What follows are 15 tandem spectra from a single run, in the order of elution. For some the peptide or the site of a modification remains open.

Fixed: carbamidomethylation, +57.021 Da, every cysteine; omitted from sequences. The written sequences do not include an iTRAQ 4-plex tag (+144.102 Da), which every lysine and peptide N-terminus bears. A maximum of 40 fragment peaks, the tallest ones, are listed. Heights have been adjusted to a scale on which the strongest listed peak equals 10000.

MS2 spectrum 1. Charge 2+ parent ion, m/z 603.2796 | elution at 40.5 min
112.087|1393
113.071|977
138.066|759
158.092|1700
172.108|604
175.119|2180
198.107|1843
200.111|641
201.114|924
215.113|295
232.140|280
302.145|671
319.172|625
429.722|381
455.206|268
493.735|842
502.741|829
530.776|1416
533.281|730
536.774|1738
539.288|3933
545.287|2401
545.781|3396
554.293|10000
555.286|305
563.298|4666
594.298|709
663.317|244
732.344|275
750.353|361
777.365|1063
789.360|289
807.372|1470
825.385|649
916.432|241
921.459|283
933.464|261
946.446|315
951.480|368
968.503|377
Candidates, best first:
1. RGSS[+79.9663]FQSGR: good
2. RGS[+79.9663]SFQSGR: speculative
The doubt is over which residue is modified.
Mods: phosphorylation on S4
Precursor mass error: -2.1 ppm
Intensity explained: 40%
Protein's organism: Mus musculus
Neutral mass: 1204.545 Da
Labelled peaks (best match): 112.087 is immonium R-NH3 | 158.092 is y1-NH3 | 175.119 is y1 | 215.113 is y2-NH3 | 232.140 is y2 | 302.145 is y3-NH3 | 319.172 is y3 | 554.293 is prec-H3PO4²⁺ | 594.298 is y5 | 663.317 is y6-H3PO4 | 750.353 is y7-H3PO4 | 807.372 is y8-H3PO4 | 933.464 is b8-H3PO4

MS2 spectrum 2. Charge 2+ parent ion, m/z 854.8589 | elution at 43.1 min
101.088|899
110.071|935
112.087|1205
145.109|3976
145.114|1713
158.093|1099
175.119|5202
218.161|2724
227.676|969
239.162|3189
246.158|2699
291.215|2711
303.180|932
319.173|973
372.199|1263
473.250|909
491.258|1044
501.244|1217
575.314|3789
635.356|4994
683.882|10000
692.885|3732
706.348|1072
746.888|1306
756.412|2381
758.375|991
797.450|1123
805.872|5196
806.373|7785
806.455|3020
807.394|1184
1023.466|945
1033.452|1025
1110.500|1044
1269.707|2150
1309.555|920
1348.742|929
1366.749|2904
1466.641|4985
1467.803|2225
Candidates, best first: no confident match
Neutral mass: 1707.703 Da

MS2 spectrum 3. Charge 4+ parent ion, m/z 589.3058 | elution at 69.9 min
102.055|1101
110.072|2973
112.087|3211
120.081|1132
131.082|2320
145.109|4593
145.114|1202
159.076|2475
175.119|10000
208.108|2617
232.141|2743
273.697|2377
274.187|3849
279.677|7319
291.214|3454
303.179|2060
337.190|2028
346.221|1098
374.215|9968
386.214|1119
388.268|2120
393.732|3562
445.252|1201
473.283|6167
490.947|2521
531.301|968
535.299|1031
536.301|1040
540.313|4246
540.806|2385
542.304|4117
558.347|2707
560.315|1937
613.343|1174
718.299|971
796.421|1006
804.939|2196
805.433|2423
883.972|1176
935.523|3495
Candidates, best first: none found
Neutral mass: 2353.194 Da

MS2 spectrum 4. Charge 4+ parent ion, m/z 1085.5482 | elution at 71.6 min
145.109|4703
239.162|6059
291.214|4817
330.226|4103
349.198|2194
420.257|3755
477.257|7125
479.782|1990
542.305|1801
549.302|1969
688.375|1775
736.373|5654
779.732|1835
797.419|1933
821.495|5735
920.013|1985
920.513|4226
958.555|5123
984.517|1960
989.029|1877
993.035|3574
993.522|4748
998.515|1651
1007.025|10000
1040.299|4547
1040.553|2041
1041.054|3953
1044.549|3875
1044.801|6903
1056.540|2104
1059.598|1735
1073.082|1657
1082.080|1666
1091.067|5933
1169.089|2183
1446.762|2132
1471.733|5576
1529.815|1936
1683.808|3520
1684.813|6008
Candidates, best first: none found
Neutral mass: 4338.164 Da

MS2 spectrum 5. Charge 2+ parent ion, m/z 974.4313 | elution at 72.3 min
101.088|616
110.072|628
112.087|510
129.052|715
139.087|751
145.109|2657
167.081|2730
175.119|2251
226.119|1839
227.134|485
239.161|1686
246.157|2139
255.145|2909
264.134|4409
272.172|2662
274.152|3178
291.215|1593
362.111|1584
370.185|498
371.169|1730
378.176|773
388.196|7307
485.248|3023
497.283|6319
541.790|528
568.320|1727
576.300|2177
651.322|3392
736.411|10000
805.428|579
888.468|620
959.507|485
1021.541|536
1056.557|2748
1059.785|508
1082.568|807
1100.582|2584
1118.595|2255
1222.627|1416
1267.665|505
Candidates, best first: no confident match
Neutral mass: 1946.848 Da

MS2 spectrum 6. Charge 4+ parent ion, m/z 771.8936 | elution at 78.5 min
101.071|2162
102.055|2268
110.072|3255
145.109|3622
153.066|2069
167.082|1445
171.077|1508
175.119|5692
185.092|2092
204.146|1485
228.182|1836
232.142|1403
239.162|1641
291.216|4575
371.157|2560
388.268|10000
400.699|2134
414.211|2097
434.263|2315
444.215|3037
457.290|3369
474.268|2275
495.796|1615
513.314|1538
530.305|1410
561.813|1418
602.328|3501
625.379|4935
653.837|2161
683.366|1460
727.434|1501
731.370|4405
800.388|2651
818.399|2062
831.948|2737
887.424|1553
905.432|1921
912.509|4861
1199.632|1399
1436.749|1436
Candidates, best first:
1. SGLKTSQCSSPSLSTSPGS[+79.9663]PTRPQIR: tentative
2. SGLKTSQCSSPSLSTS[+79.9663]PGSPTRPQIR: speculative
3. SGLKTSQCSSPSLS[+79.9663]TSPGSPTRPQIR: speculative
4. SGLKTSQCSSPSLST[+79.9663]SPGSPTRPQIR: speculative
The doubt is over which residue is modified.
Protein's organism: Mus musculus
Neutral mass: 3083.545 Da
Labelled peaks (best match): 101.071 is immonium Q | 145.109 is tag ion | 175.119 is y1 | 204.146 is a1 | 232.142 is b1 | 434.263 is y7²⁺ | 495.796 is b7²⁺ | 513.314 is y4 | 653.837 is b10-H2O²⁺ | 683.366 is y13-H3PO4²⁺ | 831.948 is y16-H3PO4²⁺

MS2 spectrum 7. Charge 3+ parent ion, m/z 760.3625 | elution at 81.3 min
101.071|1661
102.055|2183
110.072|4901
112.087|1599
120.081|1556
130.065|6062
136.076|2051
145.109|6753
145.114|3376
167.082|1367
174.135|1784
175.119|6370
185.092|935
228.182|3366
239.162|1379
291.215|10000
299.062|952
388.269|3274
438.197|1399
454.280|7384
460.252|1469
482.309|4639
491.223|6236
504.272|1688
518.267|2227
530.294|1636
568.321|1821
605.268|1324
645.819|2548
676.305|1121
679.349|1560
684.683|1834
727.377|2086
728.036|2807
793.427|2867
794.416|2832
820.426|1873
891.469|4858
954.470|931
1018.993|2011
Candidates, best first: no peptide assigned
Neutral mass: 2278.066 Da

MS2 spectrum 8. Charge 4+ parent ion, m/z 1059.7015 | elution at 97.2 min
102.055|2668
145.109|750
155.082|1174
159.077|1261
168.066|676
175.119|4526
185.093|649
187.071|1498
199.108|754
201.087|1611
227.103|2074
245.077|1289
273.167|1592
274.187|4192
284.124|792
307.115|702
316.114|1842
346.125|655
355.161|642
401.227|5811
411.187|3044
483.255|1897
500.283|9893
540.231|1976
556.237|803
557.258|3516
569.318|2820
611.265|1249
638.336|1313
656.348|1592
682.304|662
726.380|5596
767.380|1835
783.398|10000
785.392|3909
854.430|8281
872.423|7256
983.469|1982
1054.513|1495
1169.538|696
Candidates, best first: unknown
Neutral mass: 4234.777 Da

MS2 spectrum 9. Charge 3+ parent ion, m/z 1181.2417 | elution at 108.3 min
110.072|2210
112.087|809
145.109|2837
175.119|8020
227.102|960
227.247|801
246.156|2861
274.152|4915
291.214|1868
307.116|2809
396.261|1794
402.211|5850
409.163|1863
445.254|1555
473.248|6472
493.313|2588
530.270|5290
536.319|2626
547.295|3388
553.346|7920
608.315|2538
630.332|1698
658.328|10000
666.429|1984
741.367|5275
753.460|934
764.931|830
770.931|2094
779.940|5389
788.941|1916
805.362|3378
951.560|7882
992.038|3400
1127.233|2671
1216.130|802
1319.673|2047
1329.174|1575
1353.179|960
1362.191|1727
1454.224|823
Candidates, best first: none found
Neutral mass: 3540.703 Da

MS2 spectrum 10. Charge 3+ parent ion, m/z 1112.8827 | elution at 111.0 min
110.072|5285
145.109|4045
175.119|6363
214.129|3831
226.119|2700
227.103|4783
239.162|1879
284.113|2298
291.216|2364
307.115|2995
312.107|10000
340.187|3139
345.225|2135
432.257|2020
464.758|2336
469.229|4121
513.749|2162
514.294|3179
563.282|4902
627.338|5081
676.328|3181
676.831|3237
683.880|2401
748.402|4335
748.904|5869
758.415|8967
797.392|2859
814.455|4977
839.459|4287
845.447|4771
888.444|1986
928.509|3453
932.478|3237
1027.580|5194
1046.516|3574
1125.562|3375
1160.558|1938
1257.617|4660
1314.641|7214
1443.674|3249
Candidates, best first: unknown
Neutral mass: 3335.626 Da

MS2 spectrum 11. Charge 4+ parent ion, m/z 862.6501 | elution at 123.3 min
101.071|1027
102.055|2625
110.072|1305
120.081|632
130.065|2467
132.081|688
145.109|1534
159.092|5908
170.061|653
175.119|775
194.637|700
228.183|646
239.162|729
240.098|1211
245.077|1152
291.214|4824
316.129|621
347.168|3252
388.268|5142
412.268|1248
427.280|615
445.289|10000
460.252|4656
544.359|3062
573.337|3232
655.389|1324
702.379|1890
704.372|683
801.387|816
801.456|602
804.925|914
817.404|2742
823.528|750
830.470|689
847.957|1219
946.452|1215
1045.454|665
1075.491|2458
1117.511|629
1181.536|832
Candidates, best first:
1. SDLIEDEELEDT[+79.9663]GKGSEDEWEQVGPK isolated at M+1: good
Mods: phosphorylation on T12
Intensity explained: 78%
Neutral mass: 3446.571 Da (M+1 peak)
Labelled peaks: 101.071 is immonium Q | 102.055 is immonium E | 145.109 is tag ion | 159.092 is immonium W | 194.637 is y2²⁺ | 245.077 is ED internal | 291.214 is y1 | 316.129 is EW internal | 347.168 is b2 | 388.268 is y2 | 427.280 is y3-H2O | 445.289 is y3 | 460.252 is b3 | 544.359 is y4 | 573.337 is b4 | 655.389 is y5-NH3 | 702.379 is b5 | 801.456 is y6 | 817.404 is b6 | 946.452 is b7 | 1075.491 is b8 | 1181.536 is b19-H3PO4²⁺

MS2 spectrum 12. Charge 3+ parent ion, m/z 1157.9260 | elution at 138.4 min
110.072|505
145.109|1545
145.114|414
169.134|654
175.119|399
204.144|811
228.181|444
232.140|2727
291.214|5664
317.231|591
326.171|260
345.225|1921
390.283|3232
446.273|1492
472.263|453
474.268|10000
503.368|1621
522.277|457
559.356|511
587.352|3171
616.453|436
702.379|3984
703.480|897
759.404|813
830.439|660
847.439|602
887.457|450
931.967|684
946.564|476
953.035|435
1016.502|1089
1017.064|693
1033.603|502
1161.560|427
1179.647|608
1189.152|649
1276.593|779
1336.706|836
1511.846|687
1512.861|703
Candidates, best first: unassigned
Neutral mass: 3470.756 Da

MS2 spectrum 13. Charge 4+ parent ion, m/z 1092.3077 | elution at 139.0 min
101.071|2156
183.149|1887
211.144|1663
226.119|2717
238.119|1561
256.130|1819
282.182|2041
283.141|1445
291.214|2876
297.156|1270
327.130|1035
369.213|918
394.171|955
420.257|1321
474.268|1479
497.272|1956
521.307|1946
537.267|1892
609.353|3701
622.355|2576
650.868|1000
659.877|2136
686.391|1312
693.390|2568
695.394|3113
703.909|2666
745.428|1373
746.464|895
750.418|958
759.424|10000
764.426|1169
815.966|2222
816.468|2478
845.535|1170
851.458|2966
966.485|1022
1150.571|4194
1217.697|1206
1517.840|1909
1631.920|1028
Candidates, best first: no reliable match
Neutral mass: 4365.202 Da

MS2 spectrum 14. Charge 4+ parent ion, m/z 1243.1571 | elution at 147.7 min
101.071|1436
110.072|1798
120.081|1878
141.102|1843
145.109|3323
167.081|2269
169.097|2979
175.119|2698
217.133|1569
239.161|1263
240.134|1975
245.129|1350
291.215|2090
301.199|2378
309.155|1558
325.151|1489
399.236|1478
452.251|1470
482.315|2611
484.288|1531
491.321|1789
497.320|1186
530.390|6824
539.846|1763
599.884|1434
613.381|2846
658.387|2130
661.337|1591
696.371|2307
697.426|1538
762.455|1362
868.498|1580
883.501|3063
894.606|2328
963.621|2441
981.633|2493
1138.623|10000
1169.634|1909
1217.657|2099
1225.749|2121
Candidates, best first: unknown
Neutral mass: 4968.599 Da

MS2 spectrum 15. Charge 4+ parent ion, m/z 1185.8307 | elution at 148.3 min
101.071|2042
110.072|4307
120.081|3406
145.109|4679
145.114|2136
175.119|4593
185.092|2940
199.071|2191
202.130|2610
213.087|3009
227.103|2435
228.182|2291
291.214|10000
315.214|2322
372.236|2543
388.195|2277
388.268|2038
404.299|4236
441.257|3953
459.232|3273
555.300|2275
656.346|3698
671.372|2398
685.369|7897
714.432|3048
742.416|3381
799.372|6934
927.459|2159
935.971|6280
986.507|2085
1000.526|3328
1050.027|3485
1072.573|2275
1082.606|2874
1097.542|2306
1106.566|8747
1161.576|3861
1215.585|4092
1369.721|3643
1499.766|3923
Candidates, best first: no peptide assigned
Neutral mass: 4739.294 Da

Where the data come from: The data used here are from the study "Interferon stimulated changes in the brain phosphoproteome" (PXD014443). The biological source of the sample is Mus musculus. Urea/thiourea lysis, reduction/alkylation, trypsin digestion, 4-plex iTRAQ labelling, phosphopeptide enrichment into single, multi and non-phosphorylated pools, offline HILIC fractionation (10 fractions), DDA on Q Exactive Plus. The sample: material: primary astrocytes; extract: singly phosphorylated peptides; fraction: 2. Proteolysis: trypsin.